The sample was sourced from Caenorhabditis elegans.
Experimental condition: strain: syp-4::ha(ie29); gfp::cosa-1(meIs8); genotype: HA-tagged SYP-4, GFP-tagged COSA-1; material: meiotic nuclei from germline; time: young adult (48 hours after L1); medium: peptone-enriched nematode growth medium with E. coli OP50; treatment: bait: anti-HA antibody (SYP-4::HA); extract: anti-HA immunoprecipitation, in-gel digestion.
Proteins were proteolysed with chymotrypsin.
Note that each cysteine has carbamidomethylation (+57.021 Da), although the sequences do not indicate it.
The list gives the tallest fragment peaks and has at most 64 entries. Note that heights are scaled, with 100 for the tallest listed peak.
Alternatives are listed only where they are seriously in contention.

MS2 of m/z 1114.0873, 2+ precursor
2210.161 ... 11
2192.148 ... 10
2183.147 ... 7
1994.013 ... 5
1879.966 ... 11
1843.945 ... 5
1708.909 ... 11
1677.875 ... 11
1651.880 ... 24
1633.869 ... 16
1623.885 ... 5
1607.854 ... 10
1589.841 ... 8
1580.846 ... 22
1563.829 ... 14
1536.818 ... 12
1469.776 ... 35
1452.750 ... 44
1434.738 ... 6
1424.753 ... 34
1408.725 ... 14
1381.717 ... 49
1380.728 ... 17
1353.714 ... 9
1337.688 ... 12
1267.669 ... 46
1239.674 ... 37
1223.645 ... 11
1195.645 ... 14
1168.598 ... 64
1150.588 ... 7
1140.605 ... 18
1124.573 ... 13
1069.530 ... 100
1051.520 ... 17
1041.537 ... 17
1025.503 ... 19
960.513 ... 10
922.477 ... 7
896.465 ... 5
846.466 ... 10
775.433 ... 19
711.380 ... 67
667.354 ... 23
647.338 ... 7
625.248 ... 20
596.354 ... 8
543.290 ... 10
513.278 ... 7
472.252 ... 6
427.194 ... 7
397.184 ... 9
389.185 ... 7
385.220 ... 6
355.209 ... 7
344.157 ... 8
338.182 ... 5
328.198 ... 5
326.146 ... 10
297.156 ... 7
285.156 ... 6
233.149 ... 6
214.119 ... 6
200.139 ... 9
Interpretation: TPRIQDAGTEVVNAKAGAGSATL [confident]
Calculated mass: 2226.1604 Da | Precursor mass error: -0.2 ppm | Bonds covered: 12 of 22 | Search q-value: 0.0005 | From protein: Malate dehydrogenase, mitochondrial (mdh-2, O02640) | Taxon: Caenorhabditis elegans | Order not fixed by the main ion series: T1-R3, I4-Q5, A7-E10, A18-A21, T22-L23
Peak assignments: 200.139 is AK internal; 214.119 is VN internal; 233.149 is y2; 285.156 is VNA internal; 328.198 is AKAG internal; 338.182 is b3-NH3; 355.209 is b3; 385.220 is NAKA internal; 472.252 is y11-NH3²⁺; 513.278 is RIQD internal; 596.354 is b5; 647.338 is y8; 711.380 is b6; 775.433 is y9; 846.466 is y10; 922.477 is b9-H2O; 960.513 is y11; 1041.537 is a10; 1051.520 is b10-H2O; 1069.530 is b10; 1140.605 is a11; 1150.588 is b11-H2O; 1168.598 is b11; 1239.674 is a12; 1267.669 is b12; 1353.714 is a13; 1381.717 is b13; 1424.753 is a14; 1434.738 is b14-H2O; 1452.750 is b14; 1563.829 is b15-NH3; 1580.846 is b15; 1623.885 is a16; 1633.869 is b16-H2O; 1651.880 is b16; 1708.909 is b17